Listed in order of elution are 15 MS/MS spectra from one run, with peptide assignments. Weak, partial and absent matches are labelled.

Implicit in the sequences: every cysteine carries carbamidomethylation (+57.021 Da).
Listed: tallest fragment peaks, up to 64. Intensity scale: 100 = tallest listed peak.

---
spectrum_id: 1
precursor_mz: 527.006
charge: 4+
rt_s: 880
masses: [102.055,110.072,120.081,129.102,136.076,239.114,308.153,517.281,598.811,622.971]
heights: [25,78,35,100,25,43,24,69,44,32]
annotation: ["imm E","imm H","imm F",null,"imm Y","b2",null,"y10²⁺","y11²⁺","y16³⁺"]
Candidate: THHEM[Oxidation]KEYSGFAGVSRPR
Estimated confidence: weak
Close rivals: none in contention

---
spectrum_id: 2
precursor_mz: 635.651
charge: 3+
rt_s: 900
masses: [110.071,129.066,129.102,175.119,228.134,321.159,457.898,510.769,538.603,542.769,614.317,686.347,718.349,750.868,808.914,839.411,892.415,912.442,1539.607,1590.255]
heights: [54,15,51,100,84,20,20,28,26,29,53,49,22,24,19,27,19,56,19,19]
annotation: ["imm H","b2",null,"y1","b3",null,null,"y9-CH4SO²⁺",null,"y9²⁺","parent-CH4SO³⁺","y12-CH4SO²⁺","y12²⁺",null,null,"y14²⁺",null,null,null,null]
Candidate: GAVIEHVDHSGM[Oxidation]RPLDR
Estimated confidence: strong
Close rivals: none in contention

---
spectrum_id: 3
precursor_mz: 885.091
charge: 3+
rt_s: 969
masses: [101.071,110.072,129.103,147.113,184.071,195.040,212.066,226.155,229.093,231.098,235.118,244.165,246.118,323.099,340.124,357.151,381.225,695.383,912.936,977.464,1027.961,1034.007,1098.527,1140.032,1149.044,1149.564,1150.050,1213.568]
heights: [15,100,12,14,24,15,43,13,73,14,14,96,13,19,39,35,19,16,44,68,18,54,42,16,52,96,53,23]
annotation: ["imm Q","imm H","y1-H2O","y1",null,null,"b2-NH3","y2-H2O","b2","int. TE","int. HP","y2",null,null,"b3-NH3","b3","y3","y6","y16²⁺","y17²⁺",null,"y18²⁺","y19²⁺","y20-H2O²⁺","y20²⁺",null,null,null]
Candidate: NNQTELETSNNRENNTVSNIHPK
Estimated confidence: strong
Close rivals: none in contention

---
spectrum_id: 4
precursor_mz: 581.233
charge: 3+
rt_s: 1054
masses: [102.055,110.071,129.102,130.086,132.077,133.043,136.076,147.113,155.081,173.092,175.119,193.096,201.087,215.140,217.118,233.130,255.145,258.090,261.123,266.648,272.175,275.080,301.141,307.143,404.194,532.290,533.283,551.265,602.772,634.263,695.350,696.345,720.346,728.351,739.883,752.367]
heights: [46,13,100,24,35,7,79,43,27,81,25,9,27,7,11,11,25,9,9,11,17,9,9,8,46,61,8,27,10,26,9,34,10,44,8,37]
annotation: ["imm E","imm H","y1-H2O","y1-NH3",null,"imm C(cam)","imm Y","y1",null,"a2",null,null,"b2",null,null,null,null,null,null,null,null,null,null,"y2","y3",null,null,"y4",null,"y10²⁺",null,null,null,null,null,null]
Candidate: AENCPYM[Oxidation]HGDFPCK
Estimated confidence: strong
Close rivals: none in contention

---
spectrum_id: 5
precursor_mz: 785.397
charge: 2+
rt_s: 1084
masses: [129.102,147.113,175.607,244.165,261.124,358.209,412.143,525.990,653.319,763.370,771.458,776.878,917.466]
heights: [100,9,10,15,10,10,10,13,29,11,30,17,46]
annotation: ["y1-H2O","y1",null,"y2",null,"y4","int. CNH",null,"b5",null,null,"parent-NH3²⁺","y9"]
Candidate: KICNHPDLFSGGPK
Estimated confidence: strong
Close rivals: none in contention

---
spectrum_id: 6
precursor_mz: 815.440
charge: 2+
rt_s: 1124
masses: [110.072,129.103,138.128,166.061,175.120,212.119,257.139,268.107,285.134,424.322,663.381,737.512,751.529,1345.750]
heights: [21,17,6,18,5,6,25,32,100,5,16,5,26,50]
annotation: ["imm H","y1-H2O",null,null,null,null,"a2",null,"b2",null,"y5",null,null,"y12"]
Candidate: FHPASVLSQPQYKK
Estimated confidence: weak
Close rivals: none in contention

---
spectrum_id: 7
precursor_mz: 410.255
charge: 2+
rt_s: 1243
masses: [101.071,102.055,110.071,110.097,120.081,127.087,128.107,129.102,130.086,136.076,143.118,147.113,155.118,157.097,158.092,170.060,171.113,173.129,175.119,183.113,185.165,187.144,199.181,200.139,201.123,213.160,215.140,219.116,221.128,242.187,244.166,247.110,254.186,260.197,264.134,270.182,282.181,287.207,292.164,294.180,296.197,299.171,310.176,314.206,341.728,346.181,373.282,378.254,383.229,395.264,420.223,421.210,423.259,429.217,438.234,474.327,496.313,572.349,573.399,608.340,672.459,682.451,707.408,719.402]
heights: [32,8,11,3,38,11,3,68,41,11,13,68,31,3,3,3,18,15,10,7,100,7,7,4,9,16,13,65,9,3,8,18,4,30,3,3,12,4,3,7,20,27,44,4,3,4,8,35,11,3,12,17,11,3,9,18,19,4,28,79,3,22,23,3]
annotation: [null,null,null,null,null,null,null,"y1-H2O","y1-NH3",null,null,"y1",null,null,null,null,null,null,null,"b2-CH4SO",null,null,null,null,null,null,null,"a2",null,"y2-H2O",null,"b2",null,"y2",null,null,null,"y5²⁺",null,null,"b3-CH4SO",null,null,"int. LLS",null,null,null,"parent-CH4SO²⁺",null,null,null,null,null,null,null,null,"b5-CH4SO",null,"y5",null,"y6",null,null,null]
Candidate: M[Oxidation]VLLSLK
Estimated confidence: moderate
Close rivals: M[Oxidation]VLSLLK (very weak)
The order of two neighbouring residues is in doubt.

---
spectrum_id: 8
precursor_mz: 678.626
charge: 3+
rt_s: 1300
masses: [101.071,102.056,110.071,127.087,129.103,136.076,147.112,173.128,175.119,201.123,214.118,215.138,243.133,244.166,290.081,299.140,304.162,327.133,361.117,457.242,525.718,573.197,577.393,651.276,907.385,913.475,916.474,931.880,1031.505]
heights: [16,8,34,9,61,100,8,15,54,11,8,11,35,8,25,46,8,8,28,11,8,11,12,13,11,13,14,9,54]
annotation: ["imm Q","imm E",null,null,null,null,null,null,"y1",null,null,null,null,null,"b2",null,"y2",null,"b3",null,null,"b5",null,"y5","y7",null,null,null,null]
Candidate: CEAPDANQQLQQAM[Oxidation]EER
Estimated confidence: strong
Close rivals: none in contention

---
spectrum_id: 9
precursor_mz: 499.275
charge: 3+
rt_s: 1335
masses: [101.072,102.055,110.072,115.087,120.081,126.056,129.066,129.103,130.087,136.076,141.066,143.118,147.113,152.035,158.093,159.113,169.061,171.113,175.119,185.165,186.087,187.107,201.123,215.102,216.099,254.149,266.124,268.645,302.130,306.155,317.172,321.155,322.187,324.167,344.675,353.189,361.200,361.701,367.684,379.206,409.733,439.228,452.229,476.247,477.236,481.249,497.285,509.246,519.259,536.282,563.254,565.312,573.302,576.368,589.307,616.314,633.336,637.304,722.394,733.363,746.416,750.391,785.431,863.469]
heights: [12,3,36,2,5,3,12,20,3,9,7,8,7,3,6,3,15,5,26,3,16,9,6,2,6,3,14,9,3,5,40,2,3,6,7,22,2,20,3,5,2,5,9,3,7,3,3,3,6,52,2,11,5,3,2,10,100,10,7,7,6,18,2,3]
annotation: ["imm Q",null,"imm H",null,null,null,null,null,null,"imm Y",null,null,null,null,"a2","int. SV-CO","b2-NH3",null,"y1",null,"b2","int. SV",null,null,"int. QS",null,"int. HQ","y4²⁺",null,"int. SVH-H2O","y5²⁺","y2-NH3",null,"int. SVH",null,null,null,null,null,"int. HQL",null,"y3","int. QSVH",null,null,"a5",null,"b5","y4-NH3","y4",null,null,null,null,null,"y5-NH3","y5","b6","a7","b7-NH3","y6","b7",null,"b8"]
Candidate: GQSVHQLLPPTYR
Estimated confidence: very strong
Close rivals: none in contention

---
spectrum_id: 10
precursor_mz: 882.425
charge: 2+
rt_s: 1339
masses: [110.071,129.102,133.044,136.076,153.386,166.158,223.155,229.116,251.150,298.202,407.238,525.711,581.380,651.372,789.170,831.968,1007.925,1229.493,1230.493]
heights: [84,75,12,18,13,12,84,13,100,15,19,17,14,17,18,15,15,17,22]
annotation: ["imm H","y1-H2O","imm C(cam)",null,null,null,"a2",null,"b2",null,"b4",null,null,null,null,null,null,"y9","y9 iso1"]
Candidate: HLGVKPFQCQFCDK
Estimated confidence: weak
Close rivals: none in contention

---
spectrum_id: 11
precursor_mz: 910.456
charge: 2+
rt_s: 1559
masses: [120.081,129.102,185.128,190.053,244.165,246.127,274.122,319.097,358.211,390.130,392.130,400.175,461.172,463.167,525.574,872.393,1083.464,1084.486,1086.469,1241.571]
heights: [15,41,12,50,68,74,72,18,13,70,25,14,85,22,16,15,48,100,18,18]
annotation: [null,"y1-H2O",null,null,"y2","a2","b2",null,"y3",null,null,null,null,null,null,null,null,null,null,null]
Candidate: CIIQM[Oxidation]QGNSTSIINPK
Estimated confidence: weak
Close rivals: none in contention

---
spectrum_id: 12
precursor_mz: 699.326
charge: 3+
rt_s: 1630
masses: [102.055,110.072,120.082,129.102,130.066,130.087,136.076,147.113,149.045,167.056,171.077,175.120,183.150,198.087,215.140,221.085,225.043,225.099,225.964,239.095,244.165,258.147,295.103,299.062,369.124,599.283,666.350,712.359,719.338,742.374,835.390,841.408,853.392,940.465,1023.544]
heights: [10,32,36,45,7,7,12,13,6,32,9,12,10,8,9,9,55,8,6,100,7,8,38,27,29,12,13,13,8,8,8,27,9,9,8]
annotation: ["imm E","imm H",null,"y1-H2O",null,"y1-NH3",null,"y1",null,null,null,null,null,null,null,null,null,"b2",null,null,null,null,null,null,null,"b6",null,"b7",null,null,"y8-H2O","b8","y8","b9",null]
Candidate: SHSSSILEVDSTASM[Oxidation]GGWTK
Estimated confidence: strong
Close rivals: none in contention

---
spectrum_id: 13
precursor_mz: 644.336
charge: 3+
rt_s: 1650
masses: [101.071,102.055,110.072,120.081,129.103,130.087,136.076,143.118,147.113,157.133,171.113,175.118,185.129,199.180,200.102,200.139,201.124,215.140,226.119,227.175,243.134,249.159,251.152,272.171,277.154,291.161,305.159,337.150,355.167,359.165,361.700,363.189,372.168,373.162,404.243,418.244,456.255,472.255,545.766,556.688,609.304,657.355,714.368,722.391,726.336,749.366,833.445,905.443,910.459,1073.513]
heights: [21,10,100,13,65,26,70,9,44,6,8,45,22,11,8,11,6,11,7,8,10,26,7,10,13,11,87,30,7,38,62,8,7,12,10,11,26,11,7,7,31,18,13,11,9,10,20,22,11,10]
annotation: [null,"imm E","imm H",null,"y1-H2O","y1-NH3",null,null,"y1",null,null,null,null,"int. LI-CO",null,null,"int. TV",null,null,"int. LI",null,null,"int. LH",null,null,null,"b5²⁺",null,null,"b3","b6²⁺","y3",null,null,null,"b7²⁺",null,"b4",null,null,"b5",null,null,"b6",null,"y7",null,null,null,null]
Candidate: RSDLHLILM[Oxidation]SATVDSEK
Estimated confidence: very strong
Close rivals: none in contention

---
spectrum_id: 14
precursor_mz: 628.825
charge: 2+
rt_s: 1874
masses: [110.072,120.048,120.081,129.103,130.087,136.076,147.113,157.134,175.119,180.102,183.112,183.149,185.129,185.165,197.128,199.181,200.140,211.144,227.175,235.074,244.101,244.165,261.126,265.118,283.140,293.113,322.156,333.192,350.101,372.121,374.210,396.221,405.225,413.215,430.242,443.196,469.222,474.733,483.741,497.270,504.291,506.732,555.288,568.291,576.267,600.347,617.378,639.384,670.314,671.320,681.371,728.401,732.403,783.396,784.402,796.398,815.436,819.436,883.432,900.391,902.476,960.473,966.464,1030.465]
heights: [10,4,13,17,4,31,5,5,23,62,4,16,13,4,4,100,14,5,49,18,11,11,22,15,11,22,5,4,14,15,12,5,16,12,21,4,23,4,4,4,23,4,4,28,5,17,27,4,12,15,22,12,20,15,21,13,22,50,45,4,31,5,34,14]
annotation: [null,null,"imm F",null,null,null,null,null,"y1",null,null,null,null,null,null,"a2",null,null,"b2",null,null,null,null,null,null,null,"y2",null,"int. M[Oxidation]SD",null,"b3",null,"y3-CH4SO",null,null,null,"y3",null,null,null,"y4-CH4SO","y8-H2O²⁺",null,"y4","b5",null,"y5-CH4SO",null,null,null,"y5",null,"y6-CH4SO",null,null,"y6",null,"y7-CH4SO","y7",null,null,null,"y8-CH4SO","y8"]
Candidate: LLM[Oxidation]SDIVFM[Oxidation]R
Estimated confidence: very strong
Close rivals: none in contention

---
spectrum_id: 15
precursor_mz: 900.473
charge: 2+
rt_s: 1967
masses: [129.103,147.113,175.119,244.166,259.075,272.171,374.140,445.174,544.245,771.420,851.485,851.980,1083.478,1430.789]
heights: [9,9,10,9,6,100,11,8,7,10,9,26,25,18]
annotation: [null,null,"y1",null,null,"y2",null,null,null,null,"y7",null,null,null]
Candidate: KSEDFVKDSELHLPR
Estimated confidence: weak
Close rivals: none in contention

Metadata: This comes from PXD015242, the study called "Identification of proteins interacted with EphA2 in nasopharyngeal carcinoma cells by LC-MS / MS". The sample comes from Homo sapiens. Experimental condition: strain: 5-8F nasopharyngeal carcinoma cell line; material: cell lysate; health: nasopharyngeal carcinoma; extract: anti-EphA2 co-immunoprecipitate, SDS-PAGE in-gel tryptic digest. The digest was prepared with trypsin. Spectra were recorded on Q Exactive using HCD fragmentation.